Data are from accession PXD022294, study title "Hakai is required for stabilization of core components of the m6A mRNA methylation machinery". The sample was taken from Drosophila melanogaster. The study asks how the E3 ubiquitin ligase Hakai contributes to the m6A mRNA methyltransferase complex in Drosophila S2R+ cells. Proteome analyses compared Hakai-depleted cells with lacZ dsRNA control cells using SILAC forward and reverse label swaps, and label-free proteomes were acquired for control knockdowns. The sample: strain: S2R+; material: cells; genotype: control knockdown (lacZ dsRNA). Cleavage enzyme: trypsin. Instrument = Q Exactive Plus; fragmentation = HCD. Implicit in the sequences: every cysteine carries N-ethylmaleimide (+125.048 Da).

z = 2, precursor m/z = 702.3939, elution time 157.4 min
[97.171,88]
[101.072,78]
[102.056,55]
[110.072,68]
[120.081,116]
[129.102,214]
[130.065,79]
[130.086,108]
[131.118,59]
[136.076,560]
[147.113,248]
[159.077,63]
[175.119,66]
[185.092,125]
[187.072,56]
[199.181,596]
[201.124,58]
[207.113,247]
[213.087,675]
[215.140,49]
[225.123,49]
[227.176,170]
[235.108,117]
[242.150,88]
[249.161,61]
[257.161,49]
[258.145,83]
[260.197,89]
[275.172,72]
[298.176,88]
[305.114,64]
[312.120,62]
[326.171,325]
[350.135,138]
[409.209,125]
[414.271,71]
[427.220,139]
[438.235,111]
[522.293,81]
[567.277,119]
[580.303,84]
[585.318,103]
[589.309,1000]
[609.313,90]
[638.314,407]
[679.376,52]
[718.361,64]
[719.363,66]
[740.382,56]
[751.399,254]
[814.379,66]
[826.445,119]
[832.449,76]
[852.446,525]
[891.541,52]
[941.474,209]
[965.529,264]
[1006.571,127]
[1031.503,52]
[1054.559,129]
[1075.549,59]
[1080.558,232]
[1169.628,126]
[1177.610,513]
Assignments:
* 147.113 = y1
* 275.172 = y2
* 438.235 = y3
* 567.277 = y4
* 638.314 = y5
* 751.399 = y6
* 852.446 = y7
* 965.529 = y8
* 1080.558 = y9
* 1177.610 = y10
* 589.309 = y10^2
* 227.176 = b2
* 129.102 = y1-H2O
* 130.086 = y1-NH3
* 257.161 = y2-H2O
* 258.145 = y2-NH3
* 580.303 = y10-H2O^2
* 199.181 = a2
* 185.092 = PD-CO internal
* 213.087 = PD internal
* 215.140 = IT internal
* 326.171 = LPD internal
* 427.220 = PDIT internal
* 101.072 = imm(Q)
* 102.056 = imm(E)
* 136.076 = imm(Y)
Likeliest peptide: LLPDITIAEYQK
Certainty: 99%
Modified residues: none
Formula: C65H106N14O20
From protein: Vacuolar protein sorting-associated protein 53 homolog (Vps53, Q9VQY8)
Location: 763-774
Measured neutral mass: 1402.773 Da
Order not fixed by the main ion series: none
Likely co-fragmented peptide: SFYDNLHLGPLK (2+), giving b2 235.108, y2 260.197, y4 414.271, y8 891.541, y9 1006.571, y10 1169.628